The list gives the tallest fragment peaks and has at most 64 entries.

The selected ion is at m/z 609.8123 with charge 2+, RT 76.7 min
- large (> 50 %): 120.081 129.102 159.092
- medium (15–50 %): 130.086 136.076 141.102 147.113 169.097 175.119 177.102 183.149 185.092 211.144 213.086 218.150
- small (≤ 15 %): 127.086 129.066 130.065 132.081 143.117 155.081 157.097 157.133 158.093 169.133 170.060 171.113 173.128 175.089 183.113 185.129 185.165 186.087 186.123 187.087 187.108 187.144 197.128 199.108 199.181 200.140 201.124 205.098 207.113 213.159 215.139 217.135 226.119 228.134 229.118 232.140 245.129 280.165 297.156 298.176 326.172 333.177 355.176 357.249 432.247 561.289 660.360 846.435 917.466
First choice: GFPAWLDVDAK (60%); else GFPAWVEVDAK (30%)
What each peak is under the best match: 147.113 is y1; 218.150 is y2; 333.177 is y3; 432.247 is y4; 660.360 is y6; 846.435 is y7; 917.466 is y8; 205.098 is b2; 129.102 is y1-H2O; 130.086 is y1-NH3; 200.140 is y2-H2O; 201.124 is y2-NH3; 187.087 is b2-H2O; 355.176 is b4-H2O; 177.102 is a2; 120.081 is imm(F); 159.092 is imm(W)

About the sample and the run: Bead-beating in TEAB/NaDOC/B-PER, TCA precipitation, urea, DTT/IAA, trypsin digestion, HLB SPE; nanoLC C18 150-min gradient on Q Exactive Plus, DDA top10 HCD. Digestion enzyme: trypsin. The instrument was Q Exactive Plus, and the fragmentation method was HCD.